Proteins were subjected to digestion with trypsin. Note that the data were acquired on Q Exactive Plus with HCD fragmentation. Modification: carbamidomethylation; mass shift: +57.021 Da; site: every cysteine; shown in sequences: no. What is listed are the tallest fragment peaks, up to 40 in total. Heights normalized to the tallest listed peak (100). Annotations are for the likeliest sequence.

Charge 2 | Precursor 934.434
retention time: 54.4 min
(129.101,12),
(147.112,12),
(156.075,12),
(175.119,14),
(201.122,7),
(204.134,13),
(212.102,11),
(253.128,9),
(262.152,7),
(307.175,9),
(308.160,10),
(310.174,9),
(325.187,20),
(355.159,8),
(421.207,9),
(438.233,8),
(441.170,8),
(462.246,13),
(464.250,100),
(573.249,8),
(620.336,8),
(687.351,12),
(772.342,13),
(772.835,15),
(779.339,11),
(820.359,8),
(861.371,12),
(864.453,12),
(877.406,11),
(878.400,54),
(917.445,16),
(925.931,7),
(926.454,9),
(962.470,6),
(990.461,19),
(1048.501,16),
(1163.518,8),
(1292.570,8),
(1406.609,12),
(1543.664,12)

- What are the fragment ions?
  147.11 -> y1, 310.17 -> y2, 438.23 -> y3, 878.40 -> y7, 1048.50 -> y9, 1163.52 -> y10, 1292.57 -> y11, 1406.61 -> y12, 1543.66 -> y13, 772.34 -> y13(2+), 877.41 -> y15(2+), 212.10 -> b2, 325.19 -> b3, 462.25 -> b4, 820.36 -> b7, 990.46 -> b9, 861.37 -> b15(2+), 129.10 -> y1-18, 421.21 -> y3-17, 307.18 -> b3-18, 308.16 -> b3-17, 962.47 -> a9, 925.93 -> p-17(2+), 441.17 -> int(PNND)

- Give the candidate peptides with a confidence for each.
  NPLHNEDGLPNNDQYK, confident, 99%

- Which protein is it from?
  Glutamate receptor ionotropic, NMDA 2A (Grin2a, P35436), residues 1170 to 1185.